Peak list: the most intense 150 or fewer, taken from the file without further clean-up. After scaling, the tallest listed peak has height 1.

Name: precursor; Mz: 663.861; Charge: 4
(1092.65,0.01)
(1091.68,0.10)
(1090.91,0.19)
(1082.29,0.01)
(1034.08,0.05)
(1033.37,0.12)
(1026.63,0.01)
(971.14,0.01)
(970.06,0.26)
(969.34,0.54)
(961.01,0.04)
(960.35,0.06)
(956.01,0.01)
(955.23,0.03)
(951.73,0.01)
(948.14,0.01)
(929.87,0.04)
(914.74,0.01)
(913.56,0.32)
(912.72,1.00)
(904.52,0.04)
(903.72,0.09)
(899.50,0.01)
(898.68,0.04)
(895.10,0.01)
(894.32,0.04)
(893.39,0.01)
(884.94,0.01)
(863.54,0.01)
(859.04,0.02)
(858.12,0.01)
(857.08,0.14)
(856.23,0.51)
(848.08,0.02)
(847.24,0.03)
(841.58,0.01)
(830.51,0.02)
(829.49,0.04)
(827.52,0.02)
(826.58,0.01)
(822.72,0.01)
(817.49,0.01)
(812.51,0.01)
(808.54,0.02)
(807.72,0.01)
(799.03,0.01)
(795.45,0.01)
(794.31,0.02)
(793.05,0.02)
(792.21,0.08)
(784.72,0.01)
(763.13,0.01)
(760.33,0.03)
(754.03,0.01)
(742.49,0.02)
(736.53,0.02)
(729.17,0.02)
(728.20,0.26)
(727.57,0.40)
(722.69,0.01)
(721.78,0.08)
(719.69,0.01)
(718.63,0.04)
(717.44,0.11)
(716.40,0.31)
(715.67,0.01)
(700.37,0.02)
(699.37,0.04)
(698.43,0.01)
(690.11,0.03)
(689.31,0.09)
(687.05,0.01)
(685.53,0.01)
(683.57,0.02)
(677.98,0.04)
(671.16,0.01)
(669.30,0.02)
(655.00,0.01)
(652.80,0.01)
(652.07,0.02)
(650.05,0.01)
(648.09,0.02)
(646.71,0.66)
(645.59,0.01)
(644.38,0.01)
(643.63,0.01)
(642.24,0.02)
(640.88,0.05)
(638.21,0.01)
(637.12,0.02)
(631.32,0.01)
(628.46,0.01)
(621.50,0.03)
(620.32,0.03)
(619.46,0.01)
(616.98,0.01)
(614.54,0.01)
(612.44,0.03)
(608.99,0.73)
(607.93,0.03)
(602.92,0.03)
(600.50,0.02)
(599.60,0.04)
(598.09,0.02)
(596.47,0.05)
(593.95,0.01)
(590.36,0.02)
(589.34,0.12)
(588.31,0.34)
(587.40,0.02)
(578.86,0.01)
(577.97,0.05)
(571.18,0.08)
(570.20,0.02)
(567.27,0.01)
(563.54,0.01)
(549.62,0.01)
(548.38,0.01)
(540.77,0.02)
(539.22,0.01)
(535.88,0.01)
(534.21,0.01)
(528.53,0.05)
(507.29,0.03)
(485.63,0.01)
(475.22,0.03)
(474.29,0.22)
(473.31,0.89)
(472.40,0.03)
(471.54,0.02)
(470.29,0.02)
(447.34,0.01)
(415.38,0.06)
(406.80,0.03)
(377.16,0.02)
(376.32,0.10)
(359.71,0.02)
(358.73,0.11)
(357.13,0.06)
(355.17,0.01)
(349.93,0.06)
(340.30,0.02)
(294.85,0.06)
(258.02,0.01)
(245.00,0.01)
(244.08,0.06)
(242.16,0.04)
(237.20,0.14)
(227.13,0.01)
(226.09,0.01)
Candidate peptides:
1. IGDYVQQHGGVSLVEQLLQDPK[+229.1629] (99%)
Calculated monoisotopic mass: 2651.4122 Da; Intensity explained: 52%; Backbone bonds with an ion: 11 of 21; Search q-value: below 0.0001; Source protein: Histidine--tRNA ligase, cytoplasmic (HARS1, P12081); Position in protein: 267-288; Protein's organism: Homo sapiens
Fragment assignments: 376.32 y1, 473.31 y2, 237.20 y2++, 588.31 y3, 716.40 y4, 358.73 y4++, 829.49 y5, 577.97 b11++, 621.50 b12++, 677.98 b13++, 727.57 b14++, 792.21 b15++, 856.23 b16++, 912.72 b17++, 969.34 b18++, 1033.37 b19++, 1090.91 b20++, 699.37 y4-NH3, 903.72 b17-H2O++, 377.16 y1 M+1, 474.29 y2 M+1, 589.34 y3 M+1, 700.37 y4-NH3 M+1, 717.44 y4 M+1, 830.51 y5 M+1

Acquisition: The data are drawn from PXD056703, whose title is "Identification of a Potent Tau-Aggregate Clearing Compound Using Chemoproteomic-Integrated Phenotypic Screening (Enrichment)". Sample origin: Homo sapiens. The sample was digested using trypsin. MS2 spectra: CID, acquired on Orbitrap Fusion Lumos. MS2 resolution: low (0.5 m/z tolerance).